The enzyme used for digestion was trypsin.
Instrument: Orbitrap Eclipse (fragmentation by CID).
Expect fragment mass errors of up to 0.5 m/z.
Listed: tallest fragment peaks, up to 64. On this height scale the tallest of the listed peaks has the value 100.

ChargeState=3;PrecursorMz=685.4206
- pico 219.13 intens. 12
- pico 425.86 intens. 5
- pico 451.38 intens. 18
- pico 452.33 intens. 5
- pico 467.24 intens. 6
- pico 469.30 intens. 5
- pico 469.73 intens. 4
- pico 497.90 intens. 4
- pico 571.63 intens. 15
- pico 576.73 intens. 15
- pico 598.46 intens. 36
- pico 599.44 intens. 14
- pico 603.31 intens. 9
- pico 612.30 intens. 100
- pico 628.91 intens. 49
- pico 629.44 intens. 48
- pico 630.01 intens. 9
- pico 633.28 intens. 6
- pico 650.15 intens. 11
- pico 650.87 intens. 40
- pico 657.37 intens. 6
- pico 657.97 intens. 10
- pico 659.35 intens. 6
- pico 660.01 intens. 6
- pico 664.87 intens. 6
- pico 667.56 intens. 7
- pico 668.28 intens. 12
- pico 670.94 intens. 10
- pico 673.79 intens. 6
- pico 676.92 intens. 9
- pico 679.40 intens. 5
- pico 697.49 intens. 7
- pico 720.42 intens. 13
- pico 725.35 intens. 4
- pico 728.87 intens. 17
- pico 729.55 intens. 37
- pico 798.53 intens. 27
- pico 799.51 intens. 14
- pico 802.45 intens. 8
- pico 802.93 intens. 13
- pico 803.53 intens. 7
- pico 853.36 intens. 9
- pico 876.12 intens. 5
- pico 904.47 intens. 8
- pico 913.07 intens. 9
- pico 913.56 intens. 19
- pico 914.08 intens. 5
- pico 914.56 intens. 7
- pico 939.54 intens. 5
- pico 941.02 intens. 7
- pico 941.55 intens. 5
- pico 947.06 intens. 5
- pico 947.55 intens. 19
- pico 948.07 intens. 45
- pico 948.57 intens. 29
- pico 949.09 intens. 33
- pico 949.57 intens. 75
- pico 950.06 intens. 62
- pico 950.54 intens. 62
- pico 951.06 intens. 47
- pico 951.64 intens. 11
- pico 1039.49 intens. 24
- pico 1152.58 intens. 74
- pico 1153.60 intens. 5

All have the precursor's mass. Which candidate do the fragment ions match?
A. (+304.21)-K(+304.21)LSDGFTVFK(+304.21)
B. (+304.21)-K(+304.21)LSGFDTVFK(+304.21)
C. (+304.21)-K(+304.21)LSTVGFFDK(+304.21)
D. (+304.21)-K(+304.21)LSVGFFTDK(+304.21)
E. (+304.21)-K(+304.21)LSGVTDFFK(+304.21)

Answer: B ((+304.21)-K(+304.21)LSGFDTVFK(+304.21)).

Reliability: confident
Peak identities:
| m/z | ion |
|---|---|
| 425.86 | b2++ |
| 451.38 | y1 |
| 452.33 | y1 isotope |
| 469.30 | b3++ |
| 497.90 | b4++ |
| 571.63 | b5++ |
| 598.46 | y2 |
| 599.44 | y2 isotope |
| 603.31 | y8++ |
| 628.91 | b6++ |
| 659.35 | y9++ |
| 697.49 | y3 |
| 720.42 | b8-NH3++ or b8-H2O++ |
| 728.87 | b8++ |
| 798.53 | y4 |
| 799.51 | y4 isotope |
| 802.93 | b9++ |
| 913.56 | y5 |